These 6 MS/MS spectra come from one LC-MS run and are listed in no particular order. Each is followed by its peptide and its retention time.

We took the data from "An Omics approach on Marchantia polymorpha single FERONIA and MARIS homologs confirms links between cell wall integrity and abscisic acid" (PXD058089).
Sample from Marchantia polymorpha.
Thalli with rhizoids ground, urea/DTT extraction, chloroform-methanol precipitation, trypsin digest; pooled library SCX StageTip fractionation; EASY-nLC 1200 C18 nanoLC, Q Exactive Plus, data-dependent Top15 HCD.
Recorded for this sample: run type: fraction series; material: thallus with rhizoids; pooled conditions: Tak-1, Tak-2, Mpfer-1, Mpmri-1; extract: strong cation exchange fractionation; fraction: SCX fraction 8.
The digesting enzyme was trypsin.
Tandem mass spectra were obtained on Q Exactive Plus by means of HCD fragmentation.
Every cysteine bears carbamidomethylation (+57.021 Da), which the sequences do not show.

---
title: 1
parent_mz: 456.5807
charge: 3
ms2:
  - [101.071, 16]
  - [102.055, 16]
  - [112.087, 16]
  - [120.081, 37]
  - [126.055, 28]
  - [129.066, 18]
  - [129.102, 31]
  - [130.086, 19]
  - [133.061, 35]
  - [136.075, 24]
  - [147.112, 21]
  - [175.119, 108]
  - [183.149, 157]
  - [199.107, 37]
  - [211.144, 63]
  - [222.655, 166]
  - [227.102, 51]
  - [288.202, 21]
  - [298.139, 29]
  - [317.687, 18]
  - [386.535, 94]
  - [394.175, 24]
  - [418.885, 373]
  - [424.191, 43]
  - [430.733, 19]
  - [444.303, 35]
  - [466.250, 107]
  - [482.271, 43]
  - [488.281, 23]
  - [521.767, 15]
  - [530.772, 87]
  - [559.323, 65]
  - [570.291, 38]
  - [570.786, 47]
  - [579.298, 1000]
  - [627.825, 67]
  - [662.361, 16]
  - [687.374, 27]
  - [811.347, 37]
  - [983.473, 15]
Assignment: LPPEATAEDLRR
Certainty: 0.99
Peak annotations: 175.119 -> y1 | 444.303 -> y3 | 222.655 -> y3²⁺ | 430.733 -> y7²⁺ | 466.250 -> y8²⁺ | 530.772 -> y9²⁺ | 579.298 -> y10²⁺ | 386.535 -> y10³⁺ | 627.825 -> y11²⁺ | 418.885 -> y11³⁺ | 211.144 -> b2 | 521.767 -> y9-H2O²⁺ | 570.291 -> y10-H2O²⁺ | 570.786 -> y10-NH3²⁺ | 183.149 -> a2 | 199.107 -> PE-CO internal | 227.102 -> PE internal | 298.139 -> PEA internal | 102.055 -> immonium E | 112.087 -> immonium R-NH3
Eluted at 43.9 min

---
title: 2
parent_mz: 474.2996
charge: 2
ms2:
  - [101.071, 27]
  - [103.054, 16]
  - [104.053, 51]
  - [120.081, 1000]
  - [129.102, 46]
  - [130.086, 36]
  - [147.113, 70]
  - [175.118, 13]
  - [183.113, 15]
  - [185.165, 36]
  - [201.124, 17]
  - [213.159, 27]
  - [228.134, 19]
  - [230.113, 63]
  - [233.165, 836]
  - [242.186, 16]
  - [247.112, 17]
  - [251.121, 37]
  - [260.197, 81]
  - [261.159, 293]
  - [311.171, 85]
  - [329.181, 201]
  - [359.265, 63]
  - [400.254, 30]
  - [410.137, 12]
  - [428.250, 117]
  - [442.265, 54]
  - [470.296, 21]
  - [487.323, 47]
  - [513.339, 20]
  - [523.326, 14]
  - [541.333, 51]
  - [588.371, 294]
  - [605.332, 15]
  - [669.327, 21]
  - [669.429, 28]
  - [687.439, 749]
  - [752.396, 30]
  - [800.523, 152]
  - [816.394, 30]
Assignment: FLVTQVLK
Certainty: 0.99
Peak annotations: 147.113 -> y1 | 260.197 -> y2 | 359.265 -> y3 | 487.323 -> y4 | 588.371 -> y5 | 687.439 -> y6 | 800.523 -> y7 | 261.159 -> b2 | 129.102 -> y1-H2O | 130.086 -> y1-NH3 | 242.186 -> y2-H2O | 470.296 -> y4-NH3 | 669.429 -> y6-H2O | 233.165 -> a2 | 183.113 -> VT-H2O internal | 185.165 -> LV-CO internal | 201.124 -> VT internal | 213.159 -> LV internal | 228.134 -> QV internal | 230.113 -> TQ internal | 311.171 -> VTQ-H2O internal | 329.181 -> VTQ internal | 428.250 -> VTQV internal | 442.265 -> LVTQ internal | 101.071 -> immonium Q | 120.081 -> immonium F
Eluted at 75.6 min

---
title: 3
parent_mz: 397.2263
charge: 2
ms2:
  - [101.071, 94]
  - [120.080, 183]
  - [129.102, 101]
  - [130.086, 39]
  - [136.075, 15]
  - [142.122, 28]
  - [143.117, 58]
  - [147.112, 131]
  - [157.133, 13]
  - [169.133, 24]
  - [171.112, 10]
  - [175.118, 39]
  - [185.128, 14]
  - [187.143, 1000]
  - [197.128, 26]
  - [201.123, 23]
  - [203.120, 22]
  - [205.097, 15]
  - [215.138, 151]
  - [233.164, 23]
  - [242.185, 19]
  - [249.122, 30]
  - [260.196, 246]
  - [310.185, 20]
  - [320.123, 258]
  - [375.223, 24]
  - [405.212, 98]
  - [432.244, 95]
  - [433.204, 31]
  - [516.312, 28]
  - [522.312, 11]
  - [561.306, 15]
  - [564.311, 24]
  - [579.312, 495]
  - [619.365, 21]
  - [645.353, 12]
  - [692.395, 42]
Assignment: TLFGDIK
Certainty: 0.99
Peak annotations: 147.112 -> y1 | 260.196 -> y2 | 375.223 -> y3 | 432.244 -> y4 | 579.312 -> y5 | 692.395 -> y6 | 215.138 -> b2 | 129.102 -> y1-H2O | 130.086 -> y1-NH3 | 242.185 -> y2-H2O | 561.306 -> y5-H2O | 197.128 -> b2-H2O | 187.143 -> a2 | 205.097 -> FG internal | 320.123 -> FGD internal | 433.204 -> LFGD internal | 120.080 -> immonium F
Eluted at 60.5 min

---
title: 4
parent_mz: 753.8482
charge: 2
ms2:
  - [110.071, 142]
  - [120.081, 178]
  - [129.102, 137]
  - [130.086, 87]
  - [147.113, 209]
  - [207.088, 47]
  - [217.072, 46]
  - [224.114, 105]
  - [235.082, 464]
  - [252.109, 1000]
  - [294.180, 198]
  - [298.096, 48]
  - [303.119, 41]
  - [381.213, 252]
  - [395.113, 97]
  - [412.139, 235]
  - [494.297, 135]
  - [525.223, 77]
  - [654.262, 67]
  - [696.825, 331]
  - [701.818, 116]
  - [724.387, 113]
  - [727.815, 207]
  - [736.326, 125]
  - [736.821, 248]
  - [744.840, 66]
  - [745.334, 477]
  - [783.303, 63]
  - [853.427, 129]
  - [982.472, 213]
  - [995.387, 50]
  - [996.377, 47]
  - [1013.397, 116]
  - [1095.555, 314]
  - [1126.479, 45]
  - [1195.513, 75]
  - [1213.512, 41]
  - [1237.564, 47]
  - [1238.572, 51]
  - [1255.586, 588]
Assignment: NHCLEETELSFK
Certainty: 0.99
Peak annotations: 147.113 -> y1 | 294.180 -> y2 | 381.213 -> y3 | 494.297 -> y4 | 724.387 -> y6 | 853.427 -> y7 | 982.472 -> y8 | 1095.555 -> y9 | 1255.586 -> y10 | 696.825 -> y11²⁺ | 252.109 -> b2 | 412.139 -> b3 | 525.223 -> b4 | 654.262 -> b5 | 783.303 -> b6 | 1013.397 -> b8 | 1126.479 -> b9 | 1213.512 -> b10 | 129.102 -> y1-H2O | 130.086 -> y1-NH3 | 1237.564 -> y10-H2O | 235.082 -> b2-NH3 | 395.113 -> b3-NH3 | 995.387 -> b8-H2O | 996.377 -> b8-NH3 | 1195.513 -> b10-H2O | 224.114 -> a2 | 744.840 -> p-H2O²⁺ | 745.334 -> p-NH3²⁺ | 298.096 -> HC internal | 110.071 -> immonium H | 120.081 -> immonium F | 1238.572 -> y10-H2O+i
Eluted at 56.4 min

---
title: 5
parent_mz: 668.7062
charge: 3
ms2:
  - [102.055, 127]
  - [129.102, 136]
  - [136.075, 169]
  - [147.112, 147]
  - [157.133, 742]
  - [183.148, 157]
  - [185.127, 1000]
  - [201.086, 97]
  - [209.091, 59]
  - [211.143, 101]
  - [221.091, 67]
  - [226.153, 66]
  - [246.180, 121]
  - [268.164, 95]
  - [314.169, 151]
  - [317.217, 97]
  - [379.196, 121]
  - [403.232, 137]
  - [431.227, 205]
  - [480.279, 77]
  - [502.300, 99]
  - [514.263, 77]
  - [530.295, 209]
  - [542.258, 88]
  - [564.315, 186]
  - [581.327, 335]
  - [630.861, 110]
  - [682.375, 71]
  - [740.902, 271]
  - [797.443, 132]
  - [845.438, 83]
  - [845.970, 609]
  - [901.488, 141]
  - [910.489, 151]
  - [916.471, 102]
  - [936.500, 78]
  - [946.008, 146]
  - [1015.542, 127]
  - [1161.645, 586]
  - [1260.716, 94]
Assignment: LAEPLGYVPKDDILYAVK
Certainty: 0.99
Peak annotations: 147.112 -> y1 | 246.180 -> y2 | 317.217 -> y3 | 480.279 -> y4 | 936.500 -> y8 | 1161.645 -> y10 | 1260.716 -> y11 | 630.861 -> y11²⁺ | 740.902 -> y13²⁺ | 797.443 -> y14²⁺ | 845.970 -> y15²⁺ | 564.315 -> y15³⁺ | 910.489 -> y16²⁺ | 946.008 -> y17²⁺ | 185.127 -> b2 | 314.169 -> b3 | 581.327 -> b6 | 129.102 -> y1-H2O | 901.488 -> y16-H2O²⁺ | 157.133 -> a2 | 183.148 -> PL-CO internal | 201.086 -> AE internal | 211.143 -> PL internal | 221.091 -> GY internal | 226.153 -> PK internal | 268.164 -> PLG internal | 431.227 -> PLGY internal | 530.295 -> PLGYV internal | 682.375 -> PKDDIL internal | 102.055 -> immonium E | 136.075 -> immonium Y
Eluted at 83.7 min

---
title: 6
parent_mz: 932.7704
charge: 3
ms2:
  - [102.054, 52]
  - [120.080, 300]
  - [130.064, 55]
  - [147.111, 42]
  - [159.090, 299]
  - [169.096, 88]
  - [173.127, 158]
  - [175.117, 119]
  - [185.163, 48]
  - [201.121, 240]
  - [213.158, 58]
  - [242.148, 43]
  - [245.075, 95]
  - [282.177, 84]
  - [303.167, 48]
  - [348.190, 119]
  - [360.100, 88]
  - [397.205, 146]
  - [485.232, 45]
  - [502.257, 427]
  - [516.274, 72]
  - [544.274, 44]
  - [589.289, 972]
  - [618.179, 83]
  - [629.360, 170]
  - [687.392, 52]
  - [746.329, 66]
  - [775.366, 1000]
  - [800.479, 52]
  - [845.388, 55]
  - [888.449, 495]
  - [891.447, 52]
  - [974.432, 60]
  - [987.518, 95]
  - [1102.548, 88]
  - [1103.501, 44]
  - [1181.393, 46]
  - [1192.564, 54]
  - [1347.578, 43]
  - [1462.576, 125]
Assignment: SLFPAIDFSDVEEDEDVLWSPTER
Certainty: 0.99
Peak annotations: 175.117 -> y1 | 502.257 -> y4 | 589.289 -> y5 | 775.366 -> y6 | 888.449 -> y7 | 987.518 -> y8 | 1102.548 -> y9 | 201.121 -> b2 | 348.190 -> b3 | 516.274 -> b5 | 629.360 -> b6 | 891.447 -> b8 | 485.232 -> y4-NH3 | 173.127 -> a2 | 169.096 -> PA internal | 185.163 -> VL-CO internal | 213.158 -> VL internal | 245.075 -> ED internal | 282.177 -> PAI internal | 360.100 -> DED internal | 397.205 -> PAID internal | 544.274 -> PAIDF internal | 102.054 -> immonium E | 120.080 -> immonium F | 159.090 -> immonium W
Eluted at 98.4 min